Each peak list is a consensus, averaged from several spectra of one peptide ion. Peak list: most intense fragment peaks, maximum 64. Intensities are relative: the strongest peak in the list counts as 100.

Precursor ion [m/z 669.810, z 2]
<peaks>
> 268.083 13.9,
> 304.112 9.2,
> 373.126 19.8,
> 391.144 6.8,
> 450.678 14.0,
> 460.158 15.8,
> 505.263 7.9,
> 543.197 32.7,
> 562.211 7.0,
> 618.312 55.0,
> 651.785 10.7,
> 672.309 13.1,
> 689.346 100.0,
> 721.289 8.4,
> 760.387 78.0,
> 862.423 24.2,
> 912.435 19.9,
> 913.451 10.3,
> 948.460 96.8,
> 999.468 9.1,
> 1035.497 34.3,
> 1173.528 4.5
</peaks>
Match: [+42.0106]-SSSSSTAANISER
P(correct): 0.99
PTMs: acetylation on the N-terminus; Elemental formula: C51H87N17O25; Calculated mass: 1337.6059 Da; Explained intensity: 74%; Cleavages seen: 6 of 12
Ion assignments:
  304.112 b3
  373.126 b4-H2O
  391.144 b4
  460.158 b5-H2O
  618.312 y5
  672.309 y6-NH3
  689.346 y6
  721.289 b8
  760.387 y7
  948.460 b10
  1035.497 y10

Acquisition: The sample comes from Zea mays. Tandem mass spectra were obtained by CID.